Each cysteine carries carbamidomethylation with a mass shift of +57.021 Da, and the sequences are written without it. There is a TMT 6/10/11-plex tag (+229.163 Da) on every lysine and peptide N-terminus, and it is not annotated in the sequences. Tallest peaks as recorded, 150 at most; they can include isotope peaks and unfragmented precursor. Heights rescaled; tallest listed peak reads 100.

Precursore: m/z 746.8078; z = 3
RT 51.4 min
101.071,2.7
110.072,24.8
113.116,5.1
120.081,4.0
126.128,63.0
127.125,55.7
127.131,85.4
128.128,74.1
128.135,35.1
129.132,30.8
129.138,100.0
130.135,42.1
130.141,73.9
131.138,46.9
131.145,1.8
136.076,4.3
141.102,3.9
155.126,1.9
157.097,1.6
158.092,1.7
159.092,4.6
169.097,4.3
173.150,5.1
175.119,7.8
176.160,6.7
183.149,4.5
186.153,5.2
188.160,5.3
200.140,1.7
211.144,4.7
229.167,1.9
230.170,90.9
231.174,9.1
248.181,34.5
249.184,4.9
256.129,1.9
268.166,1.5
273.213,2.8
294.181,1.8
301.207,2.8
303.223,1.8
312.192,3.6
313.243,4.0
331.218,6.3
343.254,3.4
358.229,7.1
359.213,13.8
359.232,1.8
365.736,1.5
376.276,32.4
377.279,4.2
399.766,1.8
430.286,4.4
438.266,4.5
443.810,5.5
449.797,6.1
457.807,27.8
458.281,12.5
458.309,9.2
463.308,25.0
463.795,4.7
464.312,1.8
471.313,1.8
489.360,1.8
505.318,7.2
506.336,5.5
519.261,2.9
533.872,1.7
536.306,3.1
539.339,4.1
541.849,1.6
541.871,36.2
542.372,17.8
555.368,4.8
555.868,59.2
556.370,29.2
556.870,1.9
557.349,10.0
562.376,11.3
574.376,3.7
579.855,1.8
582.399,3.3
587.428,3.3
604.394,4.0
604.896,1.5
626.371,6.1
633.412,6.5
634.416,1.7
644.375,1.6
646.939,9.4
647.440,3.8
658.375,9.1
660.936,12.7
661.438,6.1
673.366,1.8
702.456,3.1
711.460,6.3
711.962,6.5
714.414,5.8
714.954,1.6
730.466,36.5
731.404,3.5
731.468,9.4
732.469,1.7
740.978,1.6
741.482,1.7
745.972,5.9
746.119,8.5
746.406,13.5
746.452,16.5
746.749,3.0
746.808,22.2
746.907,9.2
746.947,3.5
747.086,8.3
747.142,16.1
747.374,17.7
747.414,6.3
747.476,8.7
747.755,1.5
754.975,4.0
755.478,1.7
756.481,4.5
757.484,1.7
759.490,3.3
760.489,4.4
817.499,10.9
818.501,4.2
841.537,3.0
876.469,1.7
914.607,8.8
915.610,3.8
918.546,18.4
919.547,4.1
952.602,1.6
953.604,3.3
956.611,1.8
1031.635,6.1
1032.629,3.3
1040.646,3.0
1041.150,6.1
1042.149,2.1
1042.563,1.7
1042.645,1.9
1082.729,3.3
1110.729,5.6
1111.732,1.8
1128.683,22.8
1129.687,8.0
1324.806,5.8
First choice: EVVKPVPITSPAVSK
Chance of being right: 99%
Also possible: none
Modified residues: only the fixed ones; Monoisotopic mass: 2237.3967 Da; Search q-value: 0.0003; Protein: PDZ and LIM domain protein 5 (Pdlim5, Q8CI51); Order taken from the database: none
Peak assignments:
ion	m/z
y1	376.276
y2	463.308
y3	562.376
y4	633.412
y5	730.466
y5++	365.736
y6	817.499
y7	918.546
y8	1031.635
y9	1128.683
y11	1324.806
y12++	841.537
b1	359.213
b2	458.281
b3	557.349
b4	914.607
b4++	457.807
b5++	506.336
b6	1110.729
b6++	555.868
b7++	604.394
b8++	660.936
b9++	711.460
b10++	754.975
b3-H2O	539.339
b9-H2O++	702.456
a1	331.218
a2	430.286
a6	1082.729
prec+++	746.808
int PA-CO	141.102
int PA	169.097
int PI-CO	183.149
int PI	211.144
int SPA	256.129
int PAV	268.166
int PVP	294.181
int PIT	312.192
cleaved tag	230.170
reporter ion	126.128
reporter ion	127.125
reporter ion	127.131
reporter ion	128.128
reporter ion	128.135
reporter ion	129.132
reporter ion	129.138
reporter ion	130.135
reporter ion	130.141
reporter ion	131.138
reporter ion	131.145
cleaved tag isotope	231.174
y1 isotope	377.279
b4++ isotope	458.309
y2 isotope	464.312
b6++ isotope	556.370
b6++ 2nd isotope	556.870
b7++ isotope	604.896
y4 isotope	634.416
b8++ isotope	661.438
b9++ isotope	711.962
y5 isotope	731.468
y5 2nd isotope	732.469
b10++ isotope	755.478
y6 isotope	818.501
b4 isotope	915.610
y7 isotope	919.547
y8 isotope	1032.629
b6 isotope	1111.732
y9 isotope	1129.687

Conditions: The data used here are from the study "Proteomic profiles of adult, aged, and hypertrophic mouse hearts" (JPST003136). The sample was taken from Mus musculus. Digested with trypsin. Acquired on Q Exactive with HCD.